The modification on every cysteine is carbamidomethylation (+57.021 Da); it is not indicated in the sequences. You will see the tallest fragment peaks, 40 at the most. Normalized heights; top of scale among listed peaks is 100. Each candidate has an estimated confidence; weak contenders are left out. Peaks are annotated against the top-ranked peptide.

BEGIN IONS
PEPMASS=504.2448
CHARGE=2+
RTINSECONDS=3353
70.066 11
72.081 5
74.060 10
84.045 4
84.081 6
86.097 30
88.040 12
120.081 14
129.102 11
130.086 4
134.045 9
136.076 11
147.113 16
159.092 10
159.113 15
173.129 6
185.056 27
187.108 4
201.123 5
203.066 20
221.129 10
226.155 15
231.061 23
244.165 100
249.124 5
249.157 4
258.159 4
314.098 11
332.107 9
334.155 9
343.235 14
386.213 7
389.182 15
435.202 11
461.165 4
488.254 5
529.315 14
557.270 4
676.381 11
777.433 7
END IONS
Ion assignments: 244.165 -> y2; 231.061 -> b2; 203.066 -> a2; 147.113 -> y1; 226.155 -> y2-H2O; 529.315 -> y4; 120.081 -> immonium F; 343.235 -> y3; 88.040 -> a1; 129.102 -> y1-H2O; 70.066 -> immonium P; 676.381 -> y5; 435.202 -> int TFW; 314.098 -> b3-H2O; 221.129 -> int TF-CO; 159.092 -> immonium W; 74.060 -> immonium T; 332.107 -> b3; 334.155 -> int FW; 777.433 -> y6; 84.081 -> immonium K-NH3; 72.081 -> immonium V; 249.124 -> int TF; 461.165 -> b4-H2O; 130.086 -> y1-NH3
Proposed peptide: DDTFWVPK
Conf.: high, 99%
Precursor mass error: -0.9 ppm | Matched intensity: 71% | Protein match: Uncharacterized protein (SMACR_12071, A0A8S8ZY69) | Protein positions: 752-759 | Precursor neutral mass: 1006.475 Da

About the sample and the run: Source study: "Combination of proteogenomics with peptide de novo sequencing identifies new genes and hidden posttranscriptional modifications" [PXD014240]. The origin of the sample is Sordaria macrospora. Sample conditions: strain: R19027 (wild type); genotype: wild type; genome: PRJNA391581; material: mycelium; time: 7 days; medium: BMM liquid medium; method: trypsin digestion, pH 8. Protein digestion was performed with trypsin.